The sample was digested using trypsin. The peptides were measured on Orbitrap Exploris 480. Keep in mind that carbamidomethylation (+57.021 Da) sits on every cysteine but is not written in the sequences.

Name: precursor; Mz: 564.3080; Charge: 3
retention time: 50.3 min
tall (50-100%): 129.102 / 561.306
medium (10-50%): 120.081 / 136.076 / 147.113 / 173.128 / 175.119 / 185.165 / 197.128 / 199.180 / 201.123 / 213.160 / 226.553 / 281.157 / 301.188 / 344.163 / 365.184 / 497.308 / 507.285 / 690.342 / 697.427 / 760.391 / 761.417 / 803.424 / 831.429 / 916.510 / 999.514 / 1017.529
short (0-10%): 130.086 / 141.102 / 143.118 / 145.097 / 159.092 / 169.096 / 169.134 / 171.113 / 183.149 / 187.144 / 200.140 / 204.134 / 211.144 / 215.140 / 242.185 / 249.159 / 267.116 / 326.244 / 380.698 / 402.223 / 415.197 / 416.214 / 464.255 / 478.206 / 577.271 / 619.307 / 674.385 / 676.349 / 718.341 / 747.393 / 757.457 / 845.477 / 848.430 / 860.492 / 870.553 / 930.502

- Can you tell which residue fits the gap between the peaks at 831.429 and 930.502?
  The difference is 99.073, which corresponds to valine (V), residue mass 99.068.

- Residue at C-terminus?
  The residue is lysine (K).

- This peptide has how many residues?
  The peptide is 15 residues long.

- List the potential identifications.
  IKEIM[Oxidation]EAVSIPVM[Oxidation]AK, 0.99

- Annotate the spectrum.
  147.11	y1
365.18	y3
464.26	y4
561.31	y5
281.16	y5²⁺
674.39	y6
761.42	y7
860.49	y8
242.19	b2
760.39	b6
380.70	b6²⁺
831.43	b7
416.21	b7²⁺
930.50	b8
1017.53	b9
129.10	y1-H2O
130.09	y1-NH3
200.14	y2-H2O
201.12	y2-NH3
301.19	y3-CH4SO
497.31	y5-CH4SO
249.16	y5-CH4SO²⁺
697.43	y7-CH4SO
999.51	b9-H2O
344.16	internal PVM[Oxidation]
Looks chimeric with: LVLIAGPSSSGK/2 at m/z 564.83, with y2 204.13, b2 213.16, b3 326.24, y7 619.31, y8 690.34, y9 803.42, y10 916.51